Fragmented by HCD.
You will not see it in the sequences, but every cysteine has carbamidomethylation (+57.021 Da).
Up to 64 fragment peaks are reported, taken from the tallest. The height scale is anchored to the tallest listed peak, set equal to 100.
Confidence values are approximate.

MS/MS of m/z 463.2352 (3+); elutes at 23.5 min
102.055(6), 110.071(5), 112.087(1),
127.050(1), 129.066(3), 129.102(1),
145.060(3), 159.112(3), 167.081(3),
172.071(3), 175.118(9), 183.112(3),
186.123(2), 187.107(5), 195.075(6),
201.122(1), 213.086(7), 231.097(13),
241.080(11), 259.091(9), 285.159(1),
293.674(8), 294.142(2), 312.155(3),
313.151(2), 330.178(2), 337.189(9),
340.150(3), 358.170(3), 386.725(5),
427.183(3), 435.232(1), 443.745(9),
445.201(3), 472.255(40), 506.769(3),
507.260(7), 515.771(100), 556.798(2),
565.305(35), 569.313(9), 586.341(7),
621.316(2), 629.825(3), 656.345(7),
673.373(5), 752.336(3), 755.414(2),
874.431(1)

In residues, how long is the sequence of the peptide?
It contains 13 residues.

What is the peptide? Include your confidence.
EEVSGNVSPGTRR [99%]

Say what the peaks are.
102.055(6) [a1], 110.071(5) [?], 112.087(1) [imm R-NH3],
127.050(1) [internal SG-H2O], 129.066(3) [?], 129.102(1) [?],
145.060(3) [internal SG], 159.112(3) [internal VS-CO], 167.081(3) [?],
172.071(3) [internal GN], 175.118(9) [y1], 183.112(3) [?],
186.123(2) [?], 187.107(5) [internal VS], 195.075(6) [?],
201.122(1) [?], 213.086(7) [?], 231.097(13) [a2],
241.080(11) [b2-H2O], 259.091(9) [b2], 285.159(1) [y5-NH3^2],
293.674(8) [y5^2], 294.142(2) [?], 312.155(3) [?],
313.151(2) [?], 330.178(2) [?], 337.189(9) [y6^2],
340.150(3) [b3-H2O], 358.170(3) [internal VSGN], 386.725(5) [y7^2],
427.183(3) [b4-H2O], 435.232(1) [y8-NH3^2], 443.745(9) [y8^2],
445.201(3) [?], 472.255(40) [y9^2], 506.769(3) [y10-H2O^2],
507.260(7) [y10-NH3^2], 515.771(100) [y10^2], 556.798(2) [y11-NH3^2],
565.305(35) [y11^2], 569.313(9) [y5-NH3], 586.341(7) [y5],
621.316(2) [y12-NH3^2], 629.825(3) [y12^2], 656.345(7) [y6-NH3],
673.373(5) [y6], 752.336(3) [?], 755.414(2) [y7-NH3],
874.431(1) [?]

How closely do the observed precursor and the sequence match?
Theoretical m/z 463.2357; mass error -1.0 ppm.